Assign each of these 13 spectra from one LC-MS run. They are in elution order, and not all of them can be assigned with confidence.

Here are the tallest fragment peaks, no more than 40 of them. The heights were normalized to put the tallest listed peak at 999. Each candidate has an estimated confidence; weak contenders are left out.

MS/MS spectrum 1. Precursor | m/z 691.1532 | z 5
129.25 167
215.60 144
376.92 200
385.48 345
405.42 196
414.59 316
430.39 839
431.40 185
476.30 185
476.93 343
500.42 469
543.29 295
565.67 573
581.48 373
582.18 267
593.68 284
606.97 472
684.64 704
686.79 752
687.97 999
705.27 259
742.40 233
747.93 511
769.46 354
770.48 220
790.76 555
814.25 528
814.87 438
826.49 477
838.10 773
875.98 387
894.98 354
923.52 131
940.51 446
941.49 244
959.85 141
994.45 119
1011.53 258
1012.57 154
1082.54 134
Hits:
#1 RGPARPRPAPAIGEAEDKENQQAANGPNQPSAR with an M+1 precursor	40%
Ion assignments:
a1	129.25
y4++	215.60
y7++	385.48
y4	430.39
y4 M+1	431.40
b16+++	543.29
b17+++	581.48
b20+++ or b14-H2O++	705.27
b21+++	747.93
y7	769.46
y7 M+1	770.48
b22+++	790.76
b16++	814.25
y8	826.49
b24+++	838.10
b25+++	875.98
b26+++	894.98
y9-NH3	923.52
y9	940.51
y9 M+1	941.49
b9 or b28-NH3+++	959.85
y10-NH3	994.45
y10	1011.53
y10 M+1	1012.57
y11	1082.54

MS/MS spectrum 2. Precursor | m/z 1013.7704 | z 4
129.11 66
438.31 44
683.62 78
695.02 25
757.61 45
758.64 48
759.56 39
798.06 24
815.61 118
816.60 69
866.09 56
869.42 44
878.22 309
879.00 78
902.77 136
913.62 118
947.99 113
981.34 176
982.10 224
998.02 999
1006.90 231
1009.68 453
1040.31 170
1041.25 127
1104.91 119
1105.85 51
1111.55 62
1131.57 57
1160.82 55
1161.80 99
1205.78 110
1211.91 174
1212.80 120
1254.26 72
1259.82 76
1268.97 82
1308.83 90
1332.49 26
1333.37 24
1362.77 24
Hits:
#1 KMQQENM(+15.99)KPQEQLTLEPYERDHAVVVGVYRPPPK with an M+1 precursor	90%
Matched intensity: 34% | Bonds covered: 12 of 33
Ion assignments:
y1-H2O	129.11
y4	438.31
b11++	695.02
y6	757.61
b13++	815.61
b14++	866.09
b21+++ or a7	878.22
y8	913.62
b23+++	947.99
y26+++	1006.90
y18++	1040.31
y19++	1104.91
y10	1111.55
b9	1131.57
y21++	1211.91
y23++	1332.49

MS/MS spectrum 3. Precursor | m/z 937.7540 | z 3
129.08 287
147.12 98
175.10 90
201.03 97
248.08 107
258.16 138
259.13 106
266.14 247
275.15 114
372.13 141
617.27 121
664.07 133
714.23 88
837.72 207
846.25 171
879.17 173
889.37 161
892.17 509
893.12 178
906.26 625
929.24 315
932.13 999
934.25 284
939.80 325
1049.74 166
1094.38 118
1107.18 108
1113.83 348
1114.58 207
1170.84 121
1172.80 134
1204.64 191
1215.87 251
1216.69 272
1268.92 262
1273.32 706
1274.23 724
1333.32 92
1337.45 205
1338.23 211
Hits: unidentified

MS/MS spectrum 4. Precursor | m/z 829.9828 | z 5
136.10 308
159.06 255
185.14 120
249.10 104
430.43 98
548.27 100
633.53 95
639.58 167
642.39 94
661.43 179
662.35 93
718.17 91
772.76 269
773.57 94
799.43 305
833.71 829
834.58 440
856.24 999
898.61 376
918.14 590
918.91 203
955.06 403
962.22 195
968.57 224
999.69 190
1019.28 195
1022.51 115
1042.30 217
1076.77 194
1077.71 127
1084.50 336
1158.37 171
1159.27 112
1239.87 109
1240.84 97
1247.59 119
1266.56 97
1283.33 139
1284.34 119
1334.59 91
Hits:
#1 FEDRIPTYEDQWSYYDDKQPYQPRPFENQHPR with an M+1 precursor	55%
#2 FEDRIPTYEDQWSYYDDKQPYQPRPFEN(+0.98)QHPR	5%
#3 FEDRIPTYEDQWSYYDDKQPYQ(+0.98)PRPFENQHPR	5%
#4 FEDRIPTYEDQWSYYDDKQPYQPRPFENQ(+0.98)HPR	5%
Ion assignments for the leading candidate:
Y immonium	136.10
W immonium	159.06
a2	249.10
b7++	430.43
b4	548.27
y10++	639.58
b5	661.43
b5 M+1	662.35
y17+++	718.17
y18+++	772.76
y13++	833.71
y21+++	918.14
y16++	1019.28
b8	1022.51
y17++	1076.77
y18++	1158.37
y19++	1239.87
b10	1266.56
y20++	1283.33

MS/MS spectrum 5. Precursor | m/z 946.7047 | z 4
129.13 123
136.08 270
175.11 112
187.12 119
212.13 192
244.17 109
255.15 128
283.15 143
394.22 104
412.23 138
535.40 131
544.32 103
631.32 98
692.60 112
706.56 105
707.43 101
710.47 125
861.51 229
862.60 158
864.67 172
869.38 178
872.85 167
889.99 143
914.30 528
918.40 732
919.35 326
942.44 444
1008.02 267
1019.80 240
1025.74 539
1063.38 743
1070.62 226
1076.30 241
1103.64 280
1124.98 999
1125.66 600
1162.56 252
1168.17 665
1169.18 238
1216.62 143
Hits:
#1 GGPAEGQLQENDRVAM(+15.99)VNGVSMDNVEHAFAVQQLR with an M+1 precursor	75%
#2 GGPAEGQLQENDRVAM(+15.99)VN(+0.98)GVSMDNVEHAFAVQQLR	10%
A deamidated peptide is hard to tell from a heavier isotope of the unmodified one.
Ion assignments for the leading candidate:
y1	175.11
b3	212.13
a4	255.15
b4	283.15
b5-H2O	394.22
b5	412.23
y9++	535.40
y4	544.32
y12++	706.56
b8	710.47
y7	861.51
y7 M+1	862.60
y15++	872.85
y18++	1008.02
y30+++	1124.98

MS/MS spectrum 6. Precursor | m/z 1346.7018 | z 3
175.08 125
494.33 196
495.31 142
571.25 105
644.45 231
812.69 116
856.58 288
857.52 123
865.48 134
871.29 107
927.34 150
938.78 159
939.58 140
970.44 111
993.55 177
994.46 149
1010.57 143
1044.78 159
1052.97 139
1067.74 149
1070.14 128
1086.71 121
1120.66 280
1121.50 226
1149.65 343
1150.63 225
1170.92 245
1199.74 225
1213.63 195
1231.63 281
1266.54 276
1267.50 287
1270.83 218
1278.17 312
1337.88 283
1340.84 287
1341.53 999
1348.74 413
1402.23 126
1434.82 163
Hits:
#1 KLHDEEIQELQ(+0.98)AQIQEQHVQIDVDVSKPDLTAALR	25%
#2 KLHDEEIQELQAQIQEQHVQIDVDVSKPDLTAALR with an M+1 precursor	25%
#3 KLHDEEIQ(+0.98)ELQAQIQEQHVQIDVDVSKPDLTAALR	10%
#4 KLHDEEIQELQAQIQ(+0.98)EQHVQIDVDVSKPDLTAALR	10%
Ion assignments for the leading candidate:
y1	175.08
b4	494.33
y6	644.45
y8	856.58
y8 M+1	857.52
b7	865.48
y16++	871.29
b8	993.55
b19++	1149.65
b20++	1213.63
y33+++	1266.54
y24++	1337.88
prec-H2O+++	1340.84
y25++	1402.23
b24++	1434.82

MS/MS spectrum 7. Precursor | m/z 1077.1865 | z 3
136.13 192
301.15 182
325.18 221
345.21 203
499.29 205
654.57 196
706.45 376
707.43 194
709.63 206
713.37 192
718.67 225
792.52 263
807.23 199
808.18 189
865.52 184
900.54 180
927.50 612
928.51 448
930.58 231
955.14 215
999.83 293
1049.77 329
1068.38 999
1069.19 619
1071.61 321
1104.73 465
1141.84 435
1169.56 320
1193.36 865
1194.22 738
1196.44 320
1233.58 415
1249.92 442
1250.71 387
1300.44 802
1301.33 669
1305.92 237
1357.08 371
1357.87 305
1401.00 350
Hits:
#1 ITQSSLTICFPEYTGANKYDEAASYIQSK with an M+1 precursor	70%
#2 ITQSSLTICFPEYTGAN(+0.98)KYDEAASYIQSK	15%
A deamidated peptide is hard to tell from a heavier isotope of the unmodified one.
Ion assignments for the leading candidate:
Y immonium	136.13
b3-H2O	325.18
y3-NH3	345.21
b5-H2O	499.29
b7-H2O	713.37
b9-NH3	930.58
y17++	955.14
y19++	1068.38
y20++	1141.84
y21++	1193.36
y22++	1249.92
y23++	1300.44
y24++	1357.08

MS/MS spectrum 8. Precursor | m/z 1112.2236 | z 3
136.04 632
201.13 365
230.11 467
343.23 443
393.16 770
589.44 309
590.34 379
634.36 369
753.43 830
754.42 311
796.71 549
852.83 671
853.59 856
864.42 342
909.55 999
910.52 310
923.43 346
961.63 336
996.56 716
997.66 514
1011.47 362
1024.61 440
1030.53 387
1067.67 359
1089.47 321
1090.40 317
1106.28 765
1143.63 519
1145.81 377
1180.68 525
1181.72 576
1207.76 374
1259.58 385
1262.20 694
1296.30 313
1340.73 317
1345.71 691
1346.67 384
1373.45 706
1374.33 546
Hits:
#1 MLQTDPTARPTIHELLNDEFFTSGYIPAR with an M+1 precursor	45%
#2 MLQTDPTARPTIHELLN(+0.98)DEFFTSGYIPAR	25%
#3 MLQ(+0.98)TDPTARPTIHELLNDEFFTSGYIPAR	10%
Ion assignments for the leading candidate:
Y immonium	136.04
y3	343.23
b5	589.44
b14++	796.71
b15++	852.83
y8	864.42
b16++	909.55
y9	1011.47
b27+++ or y27+++	1030.53
prec-H2O+++	1106.28
y24++	1373.45

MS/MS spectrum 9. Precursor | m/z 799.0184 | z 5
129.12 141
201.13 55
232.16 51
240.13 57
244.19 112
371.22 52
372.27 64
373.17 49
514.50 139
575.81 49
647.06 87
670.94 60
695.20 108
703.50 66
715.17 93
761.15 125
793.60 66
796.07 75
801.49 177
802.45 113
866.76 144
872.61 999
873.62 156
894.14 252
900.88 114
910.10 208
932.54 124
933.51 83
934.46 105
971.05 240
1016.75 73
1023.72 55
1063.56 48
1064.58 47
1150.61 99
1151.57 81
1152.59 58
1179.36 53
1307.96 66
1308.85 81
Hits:
#1 KEIIQDVTLHDLDVANARPQGGQDILSMMGQLMKPK with an M+1 precursor	85%
Matched intensity: 70% | Bonds covered: 13 of 35
Ion assignments:
y1-H2O	129.12
b2-H2O	240.13
y2	244.19
b3	371.22
y3	372.27
y10++	575.81
b11++	647.06
b12++	703.50
b13++	761.15
y7	801.49
y7 M+1	802.45
b24+++	872.61
b16-H2O++ or y25-H2O+++	894.14
b25+++	910.10
y8	932.54
y8 M+1	933.51
y18-H2O++ or b27-NH3+++	971.05
b18++	1016.75
b9-NH3	1023.72
y9	1063.56
y10	1150.61
y10 M+1	1151.57
b24++	1307.96

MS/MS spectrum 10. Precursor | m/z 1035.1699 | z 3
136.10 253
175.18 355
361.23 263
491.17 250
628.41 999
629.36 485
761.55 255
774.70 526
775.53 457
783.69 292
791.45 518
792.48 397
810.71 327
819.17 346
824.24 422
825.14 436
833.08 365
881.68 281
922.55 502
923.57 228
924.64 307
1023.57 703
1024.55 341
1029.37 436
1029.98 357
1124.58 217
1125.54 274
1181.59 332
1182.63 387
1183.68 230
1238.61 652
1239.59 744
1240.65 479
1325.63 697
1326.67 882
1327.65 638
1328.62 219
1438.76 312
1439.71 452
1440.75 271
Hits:
#1 C(+31.99)DIDIRKDLYANNVLSGGTTMYPGIADR	30%
Ion assignments:
Y immonium	136.10
y1	175.18
y3	361.23
y6	628.41
y6 M+1	629.36
b13++	783.69
y7	791.45
y8	922.55
y8 M+1	923.57
b16-H2O++	924.64
y9	1023.57
y9 M+1	1024.55
prec-H2O+++	1029.37
y10	1124.58
y11	1181.59
y12	1238.61
y13	1325.63
y14	1438.76

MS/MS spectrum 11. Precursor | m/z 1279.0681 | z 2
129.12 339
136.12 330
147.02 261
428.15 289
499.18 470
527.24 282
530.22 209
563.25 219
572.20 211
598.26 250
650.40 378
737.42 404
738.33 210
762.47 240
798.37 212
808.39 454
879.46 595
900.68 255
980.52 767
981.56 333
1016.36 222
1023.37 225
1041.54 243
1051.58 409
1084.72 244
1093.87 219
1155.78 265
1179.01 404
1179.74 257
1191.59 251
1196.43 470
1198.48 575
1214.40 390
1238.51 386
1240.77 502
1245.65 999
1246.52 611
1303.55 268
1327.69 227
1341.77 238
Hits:
#1 ETRELEEEKESCGWAINM(+15.99)ETR with an M+1 precursor	70%
Ion assignments:
b4-NH3	499.18
b8	1016.36
b20++	1191.59
y10	1196.43
y20++	1214.40

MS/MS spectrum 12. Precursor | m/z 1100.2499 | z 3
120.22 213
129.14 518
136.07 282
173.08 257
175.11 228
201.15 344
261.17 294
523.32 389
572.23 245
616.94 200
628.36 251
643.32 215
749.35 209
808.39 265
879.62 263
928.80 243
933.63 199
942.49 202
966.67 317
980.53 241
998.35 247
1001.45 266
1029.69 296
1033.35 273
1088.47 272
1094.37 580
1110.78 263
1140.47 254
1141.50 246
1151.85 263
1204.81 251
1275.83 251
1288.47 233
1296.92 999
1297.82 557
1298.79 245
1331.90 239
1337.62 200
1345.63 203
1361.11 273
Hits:
#1 SIVDYKPSLDLLEQQHQLIQEALIFDNK with an M+1 precursor	75%
Ion assignments:
F immonium	120.22
y1-H2O	129.14
Y immonium	136.07
a2	173.08
b2	201.15
y2	261.17
y4	523.32
y6	749.35
b17++	998.35
y26+++	1033.35
prec-H2O+++	1094.37
y20++	1204.81
y22++	1296.92
b23++	1331.90
y23++	1361.11

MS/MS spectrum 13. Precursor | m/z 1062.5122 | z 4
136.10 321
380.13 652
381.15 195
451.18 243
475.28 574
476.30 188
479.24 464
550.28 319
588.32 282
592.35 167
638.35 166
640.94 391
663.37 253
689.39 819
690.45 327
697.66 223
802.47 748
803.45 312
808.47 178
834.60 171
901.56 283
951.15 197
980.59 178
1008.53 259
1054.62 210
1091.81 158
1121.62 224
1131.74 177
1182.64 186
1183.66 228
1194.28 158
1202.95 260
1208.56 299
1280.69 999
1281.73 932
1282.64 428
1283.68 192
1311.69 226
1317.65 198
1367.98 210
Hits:
#1 LCYVALDFEQEMATAASSSSLEKSYELPD(-18.01)GQVITIGNER	85%
Error: +2.6 ppm | Matched intensity: 79% | Bonds covered: 19 of 38 | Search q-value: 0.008
Ion assignments:
Y immonium	136.10
b3	380.13
b3 M+1	381.15
a4 or y8++	451.18
y4	475.28
y4 M+1	476.30
b4	479.24
b5	550.28
y5	588.32
y12++	640.94
b6	663.37
y6	689.39
y6 M+1	690.45
y13++	697.66
y7	802.47
y7 M+1	803.45
y8	901.56
y17++	951.15
b9	1054.62
b10	1182.64
y11	1183.66
y22++	1202.95
y12	1280.69
y12 M+1	1281.73
b11	1311.69
y25++	1317.65
y26++	1367.98

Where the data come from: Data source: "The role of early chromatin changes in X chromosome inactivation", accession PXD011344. This one is from Mus musculus. Sample conditions: strain: TX1072 female embryonic stem cell line or derived clone; material: embryonic stem cell nuclear extract; extract: anti-FLAG immunoprecipitation, on-bead digest. Cleaved with trypsin. The measurements used Orbitrap Fusion as the mass spectrometer and HCD for fragmentation. Fragments were measured at unit resolution, so match them within 0.5 m/z.